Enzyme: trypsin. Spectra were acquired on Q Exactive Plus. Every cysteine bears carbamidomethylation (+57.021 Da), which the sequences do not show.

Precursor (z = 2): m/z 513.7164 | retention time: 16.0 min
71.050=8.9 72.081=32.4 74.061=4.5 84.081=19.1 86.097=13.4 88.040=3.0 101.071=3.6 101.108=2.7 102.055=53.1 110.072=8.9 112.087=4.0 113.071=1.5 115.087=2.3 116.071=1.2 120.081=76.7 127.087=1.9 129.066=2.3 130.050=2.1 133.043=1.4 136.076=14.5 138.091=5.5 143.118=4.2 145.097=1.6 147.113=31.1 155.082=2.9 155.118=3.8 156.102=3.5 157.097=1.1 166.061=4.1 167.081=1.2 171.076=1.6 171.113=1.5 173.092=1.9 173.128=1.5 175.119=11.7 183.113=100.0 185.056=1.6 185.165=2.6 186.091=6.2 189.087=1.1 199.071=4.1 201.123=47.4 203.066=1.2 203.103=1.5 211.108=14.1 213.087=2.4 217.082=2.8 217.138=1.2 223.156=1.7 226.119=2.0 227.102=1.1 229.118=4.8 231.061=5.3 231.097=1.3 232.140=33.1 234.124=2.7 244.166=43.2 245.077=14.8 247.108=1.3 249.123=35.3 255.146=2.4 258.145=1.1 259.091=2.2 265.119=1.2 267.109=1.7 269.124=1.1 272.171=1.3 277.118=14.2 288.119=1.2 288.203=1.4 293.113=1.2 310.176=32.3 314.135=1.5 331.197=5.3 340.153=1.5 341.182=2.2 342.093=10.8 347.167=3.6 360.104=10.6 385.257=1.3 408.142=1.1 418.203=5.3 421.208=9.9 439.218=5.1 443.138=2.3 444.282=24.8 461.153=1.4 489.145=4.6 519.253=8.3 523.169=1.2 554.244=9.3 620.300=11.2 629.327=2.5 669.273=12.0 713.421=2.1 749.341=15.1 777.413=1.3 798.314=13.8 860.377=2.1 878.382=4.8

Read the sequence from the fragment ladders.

The precursor sits at m/z 513.7164 with charge 2+, so the neutral mass is 1025.418 Da.

Take water plus a proton (19.018) as the start and read the y series from the C-terminus:
y1 147.113: +128.095 = K
y2 310.176: +163.063 = Y
y3 439.218: +129.042 = E
y4 554.244: +115.026 = D
y5 669.273: +115.029 = D
y6 798.314: +129.041 = E
Step from the last y ion to MH+: 228.11 = a gap that may be D + L/I, or E + V, or M + P (this step gives no order)

Reading, N- to C-terminus: [228.11]EDDEYK (unresolved stretches are given as masses).

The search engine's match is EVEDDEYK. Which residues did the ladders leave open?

EV accounts for the 228.11 gap (calc. 228.111).
Calculated mass 1025.419 Da; observed 1025.418 Da.

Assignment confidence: secure
Interpreted peaks: 72.081 immonium V, 84.081 immonium K-17, 88.040 immonium D, 101.108 immonium K, 102.055 a1, 136.076 immonium Y, 147.113 y1, 201.123 a2, 211.108 b2-18, 229.118 b2, 310.176 y2, 340.153 b3-18, 342.093 internal EDD-18, 360.104 internal EDD, 408.142 internal DEY, 421.208 y3-18, 439.218 y3, 489.145 internal EDDE, 523.169 internal DDEY, 554.244 y4, 669.273 y5, 798.314 y6